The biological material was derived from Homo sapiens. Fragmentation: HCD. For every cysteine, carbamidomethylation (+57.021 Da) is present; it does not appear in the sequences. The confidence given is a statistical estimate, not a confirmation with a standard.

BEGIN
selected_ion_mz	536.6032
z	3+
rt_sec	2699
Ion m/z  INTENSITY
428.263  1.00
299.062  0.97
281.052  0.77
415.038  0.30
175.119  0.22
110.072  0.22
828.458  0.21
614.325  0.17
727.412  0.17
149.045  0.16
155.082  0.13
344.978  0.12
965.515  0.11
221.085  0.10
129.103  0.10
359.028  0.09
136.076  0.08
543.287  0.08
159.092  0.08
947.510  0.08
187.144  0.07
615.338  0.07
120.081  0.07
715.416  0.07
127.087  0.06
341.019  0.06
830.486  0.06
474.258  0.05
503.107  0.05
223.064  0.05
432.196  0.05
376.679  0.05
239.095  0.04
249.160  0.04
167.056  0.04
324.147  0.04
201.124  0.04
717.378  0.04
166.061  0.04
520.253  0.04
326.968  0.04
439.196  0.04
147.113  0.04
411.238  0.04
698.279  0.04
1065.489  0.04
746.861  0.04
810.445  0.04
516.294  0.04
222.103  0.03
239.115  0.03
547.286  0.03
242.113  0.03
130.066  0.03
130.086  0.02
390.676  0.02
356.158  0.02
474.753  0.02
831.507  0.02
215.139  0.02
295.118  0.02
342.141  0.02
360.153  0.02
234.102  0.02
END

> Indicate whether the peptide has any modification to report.
Modifications to report: none.

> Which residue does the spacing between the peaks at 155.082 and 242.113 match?
The residue matching the gap of 87.031 is serine (S), residue mass 87.032.

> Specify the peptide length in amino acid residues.
The peptide is 15 residues long.

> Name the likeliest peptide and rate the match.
{"PGSNTWHTLADGPVR": "very strong"}

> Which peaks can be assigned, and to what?
* 110.072 = Imm-H
* 127.087 = a2
* 155.082 = b2
* 159.092 = Imm-W
* 175.119 = y1
* 187.144 = int(TL-28)
* 215.139 = int(TL)
* 239.115 = int(HT)
* 242.113 = b3
* 324.147 = int(WH)
* 356.158 = b4
* 360.153 = int(GSNT)
* 390.676 = b7(2+)
* 411.238 = y4-17
* 428.263 = y4
* 432.196 = b8-18(2+)
* 439.196 = b5-18
* 474.258 = y9-18(2+)
* 474.753 = y9-17(2+)
* 543.287 = y5
* 614.325 = y6
* 727.412 = y7
* 746.861 = y14-18(2+)
* 810.445 = y8-18
* 828.458 = y8
* 947.510 = y9-18
* 965.515 = y9